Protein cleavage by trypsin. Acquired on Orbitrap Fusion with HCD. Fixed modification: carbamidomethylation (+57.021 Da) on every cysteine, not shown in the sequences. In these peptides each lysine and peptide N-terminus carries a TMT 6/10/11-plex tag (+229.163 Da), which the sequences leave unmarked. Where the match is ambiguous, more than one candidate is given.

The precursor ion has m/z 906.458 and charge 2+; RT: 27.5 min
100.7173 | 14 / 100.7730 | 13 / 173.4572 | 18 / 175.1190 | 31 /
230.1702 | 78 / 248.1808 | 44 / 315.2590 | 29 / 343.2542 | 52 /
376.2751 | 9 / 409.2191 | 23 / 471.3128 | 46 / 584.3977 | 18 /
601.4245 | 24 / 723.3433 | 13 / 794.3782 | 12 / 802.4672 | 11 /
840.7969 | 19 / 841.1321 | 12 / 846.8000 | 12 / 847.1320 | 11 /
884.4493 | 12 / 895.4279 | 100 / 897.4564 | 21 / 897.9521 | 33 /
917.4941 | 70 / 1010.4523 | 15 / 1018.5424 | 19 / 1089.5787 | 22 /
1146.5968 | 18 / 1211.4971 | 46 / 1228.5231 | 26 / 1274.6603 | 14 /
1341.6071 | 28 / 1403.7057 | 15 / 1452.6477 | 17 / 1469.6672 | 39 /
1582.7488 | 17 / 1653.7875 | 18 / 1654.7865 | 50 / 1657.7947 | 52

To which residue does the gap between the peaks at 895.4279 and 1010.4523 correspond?
The gap comes to 115.0244. The residue that fits is aspartate (D), residue mass 115.0269.

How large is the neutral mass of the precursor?
Mass (neutral) 1810.901 Da, computed as (m/z − 1.00728) × 2.

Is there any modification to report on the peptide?
Yes, namely dioxidation on W4.

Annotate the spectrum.
175.1190 y1+ +R, 409.2191 y3+ +SF, 723.3433 y6+ +GQE, 794.3782 y7+ +A, 895.4279 y8+ +T, 1010.4523 y9+ +D, 1228.5231 y10+ +W[Dioxidation], 1341.6071 y11+ +I, 1469.6672 y12+ +Q, 343.2542 b1+ +L, 471.3128 b2+ +Q, 584.3977 b3+ +I, 802.4672 b4+ +W[Dioxidation], 917.4941 b5+ +D, 1018.5424 b6+ +T, 1089.5787 b7+ +A, 1146.5968 b8+ +G, 1274.6603 b9+ +Q, 1403.7057 b10+ +E, 1211.4971 y10-NH3+, 1452.6477 y12-NH3+, 315.2590 a1+, 897.4564 precursor-H2O++, 897.9521 precursor-NH3++, 230.1702 tag ion

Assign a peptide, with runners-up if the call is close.
1) LQIW[Dioxidation]DTAGQESFR | 90%

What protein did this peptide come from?
Ras-related protein Rab-2A (RAB2A, P61019), residues 57 to 69; the same sequence is also encoded elsewhere (other genes: 1).

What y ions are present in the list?
y1, y3, y6, y7, y8, y9, y10, y11 and y12.

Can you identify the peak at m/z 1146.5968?
The peak at m/z 1146.5968 is assigned to b8+, which represents the first 8 residues (LQIWDTAG), charge 1+.